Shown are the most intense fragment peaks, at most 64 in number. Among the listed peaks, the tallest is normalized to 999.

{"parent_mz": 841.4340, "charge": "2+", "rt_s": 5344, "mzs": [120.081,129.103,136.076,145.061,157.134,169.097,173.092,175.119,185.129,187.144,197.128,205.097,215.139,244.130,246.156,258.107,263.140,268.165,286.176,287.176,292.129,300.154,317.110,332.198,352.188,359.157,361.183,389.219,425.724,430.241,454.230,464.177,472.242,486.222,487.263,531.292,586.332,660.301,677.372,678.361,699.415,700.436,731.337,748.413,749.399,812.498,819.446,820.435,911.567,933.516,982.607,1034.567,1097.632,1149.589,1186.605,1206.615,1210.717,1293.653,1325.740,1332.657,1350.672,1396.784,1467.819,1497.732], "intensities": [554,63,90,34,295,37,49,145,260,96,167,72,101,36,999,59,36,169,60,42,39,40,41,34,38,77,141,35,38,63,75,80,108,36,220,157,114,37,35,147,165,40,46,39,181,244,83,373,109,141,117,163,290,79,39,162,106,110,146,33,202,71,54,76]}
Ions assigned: y1 (175.119) | y2 (246.156) | y3 (361.183) | y5 (531.292) | y6 (678.361) | y7 (749.399) | y8 (820.435) | y9 (933.516) | y10 (1034.567) | y11 (1149.589) | y12 (1206.615) | y13 (1293.653) | y14 (1350.672) | y15 (1497.732) | b2 (185.129) | b3 (332.198) | b4 (389.219) | y14-18 (1332.657) | b8-18 (731.337) | a2 (157.134) | GS internal (145.061) | TI-28 internal (187.144) | TI-18 internal (197.128) | FG internal (205.097) | TI internal (215.139) | TIA-18 internal (268.165) | TIA internal (286.176) | FGS internal (292.129) | LN[Deamidated]A internal (300.154) | GSGD internal (317.110) | imm(F) (120.081)
Best candidate: ALFGSGDTIAAFGLN[Deamidated]AR (secure)
Elemental formula: C75H116N20O24
Monoisotopic mass: 1680.8471 Da
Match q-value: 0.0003
Protein: Outer membrane protein beta-barrel domain-containing protein (MXAN_7407, Q1CVR0)
Location: 104-120
Protein's organism: Myxococcus xanthus
Observed mass: 1680.853 Da
Stretches of unproven order: A1-L2, G13-L14

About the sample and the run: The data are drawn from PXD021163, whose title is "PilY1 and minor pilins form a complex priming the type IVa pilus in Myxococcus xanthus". Species: Myxococcus xanthus DK 1622. The sample was digested using trypsin. The experiment used Q Exactive as its mass spectrometer.